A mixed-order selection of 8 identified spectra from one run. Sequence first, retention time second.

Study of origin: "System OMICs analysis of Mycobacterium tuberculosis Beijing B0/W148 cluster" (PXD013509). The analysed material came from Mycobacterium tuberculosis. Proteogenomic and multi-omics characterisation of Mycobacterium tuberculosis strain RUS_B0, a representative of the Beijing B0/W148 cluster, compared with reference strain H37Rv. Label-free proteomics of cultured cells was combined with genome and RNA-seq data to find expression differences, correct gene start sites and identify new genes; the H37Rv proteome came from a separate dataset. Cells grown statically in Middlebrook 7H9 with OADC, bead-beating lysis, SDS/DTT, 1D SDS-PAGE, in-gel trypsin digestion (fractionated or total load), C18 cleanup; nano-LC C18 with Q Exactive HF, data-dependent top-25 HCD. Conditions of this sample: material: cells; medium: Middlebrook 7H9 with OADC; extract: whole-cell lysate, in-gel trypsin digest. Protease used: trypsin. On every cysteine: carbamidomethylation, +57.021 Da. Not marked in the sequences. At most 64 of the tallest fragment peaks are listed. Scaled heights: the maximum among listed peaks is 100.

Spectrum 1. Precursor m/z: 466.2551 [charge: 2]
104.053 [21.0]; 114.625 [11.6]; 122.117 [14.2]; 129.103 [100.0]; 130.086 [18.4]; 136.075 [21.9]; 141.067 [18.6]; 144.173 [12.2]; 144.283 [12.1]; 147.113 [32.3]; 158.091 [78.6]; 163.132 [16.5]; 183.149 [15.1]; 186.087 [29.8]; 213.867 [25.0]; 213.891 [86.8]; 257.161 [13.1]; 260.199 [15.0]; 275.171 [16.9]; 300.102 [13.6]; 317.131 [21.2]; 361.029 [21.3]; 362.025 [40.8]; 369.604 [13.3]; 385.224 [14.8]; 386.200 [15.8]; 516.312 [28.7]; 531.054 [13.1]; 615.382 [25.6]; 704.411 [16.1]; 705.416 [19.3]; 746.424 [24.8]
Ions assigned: 147.113: y1, 275.171: y2, 516.312: y4, 615.382: y5, 746.424: y6, 186.087: b2, 317.131: b3, 129.103: y1-H2O, 130.086: y1-NH3, 257.161: y2-H2O, 386.200: y3-NH3, 300.102: b3-NH3, 158.091: a2, 104.053: imm M
Suggested sequence: NAMVLQQK (99%)
Eluted at 17.9 min

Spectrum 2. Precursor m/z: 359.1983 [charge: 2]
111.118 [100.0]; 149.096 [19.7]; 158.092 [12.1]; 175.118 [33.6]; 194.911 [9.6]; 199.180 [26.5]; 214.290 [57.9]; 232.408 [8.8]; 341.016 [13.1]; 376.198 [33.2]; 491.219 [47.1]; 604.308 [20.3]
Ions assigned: 175.118: y1, 376.198: y4, 491.219: y5, 604.308: y6, 158.092: y1-NH3, 199.180: a2
Suggested sequence: ILDSGGR (99%)
Eluted at 12.7 min

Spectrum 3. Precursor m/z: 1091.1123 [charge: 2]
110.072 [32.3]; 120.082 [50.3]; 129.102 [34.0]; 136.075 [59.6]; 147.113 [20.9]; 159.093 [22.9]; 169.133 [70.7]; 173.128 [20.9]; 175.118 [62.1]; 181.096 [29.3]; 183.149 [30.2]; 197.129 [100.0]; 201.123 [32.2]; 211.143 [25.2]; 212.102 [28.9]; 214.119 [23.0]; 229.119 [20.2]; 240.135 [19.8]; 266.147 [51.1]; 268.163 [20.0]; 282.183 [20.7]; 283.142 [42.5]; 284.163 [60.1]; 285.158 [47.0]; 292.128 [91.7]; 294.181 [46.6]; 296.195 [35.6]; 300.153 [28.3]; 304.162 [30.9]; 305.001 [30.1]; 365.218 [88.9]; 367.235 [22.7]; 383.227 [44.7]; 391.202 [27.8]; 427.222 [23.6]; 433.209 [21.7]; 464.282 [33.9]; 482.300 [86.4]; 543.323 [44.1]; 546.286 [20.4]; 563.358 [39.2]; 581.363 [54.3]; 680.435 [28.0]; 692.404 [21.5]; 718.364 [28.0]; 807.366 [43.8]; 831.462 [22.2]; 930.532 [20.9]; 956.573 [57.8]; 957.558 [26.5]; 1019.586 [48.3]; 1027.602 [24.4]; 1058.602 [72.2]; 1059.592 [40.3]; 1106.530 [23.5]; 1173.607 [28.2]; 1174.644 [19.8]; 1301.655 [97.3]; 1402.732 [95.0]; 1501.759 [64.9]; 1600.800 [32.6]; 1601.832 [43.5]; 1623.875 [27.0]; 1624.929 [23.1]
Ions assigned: 175.118: y1, 304.162: y2, 433.209: y3, 546.286: y4, 718.364: y6, 831.462: y7, 930.532: y8, 1058.602: y10, 1173.607: y11, 1301.655: y13, 1402.732: y14, 1501.759: y15, 296.195: b3, 482.300: b5, 581.363: b6, 680.435: b7, 464.282: b5-H2O, 563.358: b6-H2O, 383.227: int VPVS
Suggested sequence: VVPVSVVVTGADGAVIATLEER (98%)
Eluted at 75.2 min

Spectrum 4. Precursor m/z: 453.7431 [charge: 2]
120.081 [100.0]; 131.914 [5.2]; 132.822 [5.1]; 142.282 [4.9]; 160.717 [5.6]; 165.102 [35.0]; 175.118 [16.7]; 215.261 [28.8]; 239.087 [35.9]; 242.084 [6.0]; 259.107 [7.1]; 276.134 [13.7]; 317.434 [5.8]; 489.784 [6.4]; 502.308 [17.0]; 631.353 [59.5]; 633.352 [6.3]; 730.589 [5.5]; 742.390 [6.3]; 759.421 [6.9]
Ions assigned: 175.118: y1, 502.308: y4, 631.353: y5, 759.421: y6, 276.134: b2, 742.390: y6-NH3, 259.107: b2-NH3, 120.081: imm F
Suggested sequence: FQEAQKR (99%)
Eluted at 10.4 min

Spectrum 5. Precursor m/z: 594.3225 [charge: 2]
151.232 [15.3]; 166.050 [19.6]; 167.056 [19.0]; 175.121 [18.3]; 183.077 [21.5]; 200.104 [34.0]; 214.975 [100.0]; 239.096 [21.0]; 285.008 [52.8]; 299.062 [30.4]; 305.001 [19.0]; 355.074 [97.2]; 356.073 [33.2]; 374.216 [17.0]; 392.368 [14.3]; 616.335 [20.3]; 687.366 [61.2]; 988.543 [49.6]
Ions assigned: 175.121: y1, 374.216: y3, 616.335: y5, 687.366: y6, 988.543: y9, 200.104: b2, 183.077: b2-NH3
Suggested sequence: AQTSIALEAQR (99%)
Eluted at 30.7 min

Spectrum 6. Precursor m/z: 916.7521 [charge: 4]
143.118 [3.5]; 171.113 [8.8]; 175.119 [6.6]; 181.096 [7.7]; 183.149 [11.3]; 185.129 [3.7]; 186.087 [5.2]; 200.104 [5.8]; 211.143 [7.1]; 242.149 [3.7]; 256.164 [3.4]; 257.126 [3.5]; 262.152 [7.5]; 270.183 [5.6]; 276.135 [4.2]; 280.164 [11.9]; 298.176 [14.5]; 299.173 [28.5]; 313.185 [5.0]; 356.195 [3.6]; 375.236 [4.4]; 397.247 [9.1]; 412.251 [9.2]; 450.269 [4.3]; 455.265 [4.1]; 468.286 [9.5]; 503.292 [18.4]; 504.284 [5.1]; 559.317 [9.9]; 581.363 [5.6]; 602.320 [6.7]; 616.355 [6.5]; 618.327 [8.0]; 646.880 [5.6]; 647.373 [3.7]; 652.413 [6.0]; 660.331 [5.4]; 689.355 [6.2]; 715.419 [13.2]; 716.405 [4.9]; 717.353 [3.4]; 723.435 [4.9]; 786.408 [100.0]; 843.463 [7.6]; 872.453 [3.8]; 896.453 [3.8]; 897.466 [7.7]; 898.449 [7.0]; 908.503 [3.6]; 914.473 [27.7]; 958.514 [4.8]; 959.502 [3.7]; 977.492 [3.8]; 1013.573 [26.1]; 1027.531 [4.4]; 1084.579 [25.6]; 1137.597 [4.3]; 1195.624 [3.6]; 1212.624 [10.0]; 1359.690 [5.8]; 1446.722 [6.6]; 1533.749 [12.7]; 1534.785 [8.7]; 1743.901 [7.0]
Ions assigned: 175.119: y1, 262.152: y2, 375.236: y3, 503.292: y4, 618.327: y5, 689.355: y6, 786.408: y7, 914.473: y8, 1084.579: y10, 1212.624: y11, 1359.690: y12, 1446.722: y13, 1533.749: y14, 1743.901: y16, 872.453: y16 2+, 171.113: b2, 299.173: b3, 412.251: b4, 559.317: b5, 616.355: b6, 715.419: b7, 843.463: b8, 1013.573: b10, 896.453: y8-H2O, 1195.624: y11-NH3, 1027.531: y20-NH3 2+, 897.466: b9-NH3, 143.118: a2, 183.149: int PI-CO, 185.129: int AL, 186.087: int GQ, 200.104: int AQ, 211.143: int PI, 242.149: int QI, 256.164: int ALA, 257.126: int AGQ, 270.183: int VVA, 276.135: int FQ, 280.164: int VPT-H2O, 298.176: int VPT, 313.185: int AQI, 397.247: int VPTV, 581.363: int PTVVAL, 660.331: int PISSFQ
Suggested sequence: VAQIFGVQAVPTVVALAAGQPISSFQGLQPADQLSR (99%)
Eluted at 76.0 min

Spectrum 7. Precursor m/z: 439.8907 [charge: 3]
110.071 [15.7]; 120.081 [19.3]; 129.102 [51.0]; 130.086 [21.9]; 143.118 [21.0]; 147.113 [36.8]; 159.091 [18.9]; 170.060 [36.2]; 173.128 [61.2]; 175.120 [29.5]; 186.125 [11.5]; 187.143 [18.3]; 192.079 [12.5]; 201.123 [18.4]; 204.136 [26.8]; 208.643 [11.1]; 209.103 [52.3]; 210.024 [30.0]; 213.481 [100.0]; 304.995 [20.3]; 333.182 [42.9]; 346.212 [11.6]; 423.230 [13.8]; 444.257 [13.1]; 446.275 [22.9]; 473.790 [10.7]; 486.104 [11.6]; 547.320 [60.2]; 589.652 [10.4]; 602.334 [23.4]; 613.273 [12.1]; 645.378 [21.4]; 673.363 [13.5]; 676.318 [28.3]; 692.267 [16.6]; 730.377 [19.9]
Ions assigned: 175.120: y1, 333.182: y3, 446.275: y4, 547.320: y5, 209.103: b2, 613.273: b6, 110.071: imm H
Suggested sequence: AHVGTM(ox)SATLASR (99%)
Eluted at 14.1 min

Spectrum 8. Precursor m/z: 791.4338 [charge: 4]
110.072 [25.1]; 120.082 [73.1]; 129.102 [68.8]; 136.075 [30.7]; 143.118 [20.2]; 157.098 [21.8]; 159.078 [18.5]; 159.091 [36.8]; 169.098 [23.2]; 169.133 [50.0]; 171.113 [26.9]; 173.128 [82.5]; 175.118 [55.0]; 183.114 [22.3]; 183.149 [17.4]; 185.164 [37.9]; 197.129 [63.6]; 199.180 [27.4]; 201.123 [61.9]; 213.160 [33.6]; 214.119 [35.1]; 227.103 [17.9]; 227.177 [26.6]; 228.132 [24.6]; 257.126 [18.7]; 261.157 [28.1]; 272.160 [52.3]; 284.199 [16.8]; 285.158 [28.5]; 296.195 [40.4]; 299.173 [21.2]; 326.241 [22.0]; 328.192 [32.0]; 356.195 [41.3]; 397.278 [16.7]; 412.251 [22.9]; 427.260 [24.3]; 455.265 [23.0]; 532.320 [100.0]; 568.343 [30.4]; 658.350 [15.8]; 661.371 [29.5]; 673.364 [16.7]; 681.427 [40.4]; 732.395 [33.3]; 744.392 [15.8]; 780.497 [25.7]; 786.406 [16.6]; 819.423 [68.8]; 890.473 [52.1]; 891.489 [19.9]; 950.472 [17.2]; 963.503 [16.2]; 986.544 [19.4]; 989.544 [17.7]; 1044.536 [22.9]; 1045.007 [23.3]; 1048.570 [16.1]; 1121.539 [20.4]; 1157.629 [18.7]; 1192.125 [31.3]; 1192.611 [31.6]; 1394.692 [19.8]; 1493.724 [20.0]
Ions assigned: 175.118: y1, 532.320: y4, 661.371: y5, 732.395: y6, 819.423: y7, 890.473: y8, 989.544: y9, 950.472: y18 2+, 1044.536: y20 2+, 1192.125: y23 2+, 157.098: b2, 214.119: b3, 285.158: b4, 356.195: b5, 455.265: b6, 568.343: b7, 681.427: b8, 780.497: b9, 129.102: a2, 143.118: int AV-CO, 159.078: int TG, 169.133: int VP-CO, 171.113: int AV, 185.164: int VL-CO, 197.129: int VP, 199.180: int LI-CO, 213.160: int VL, 227.103: int EP, 227.177: int LI, 284.199: int AVL, 296.195: int VPV, 299.173: int VGAA, 326.241: int VLI, 397.278: int AVLI, 120.082: imm F
Suggested sequence: GVGAAVLIVPVVSTGEEDRPGAVVASAEPFLR (99%)
Eluted at 70.0 min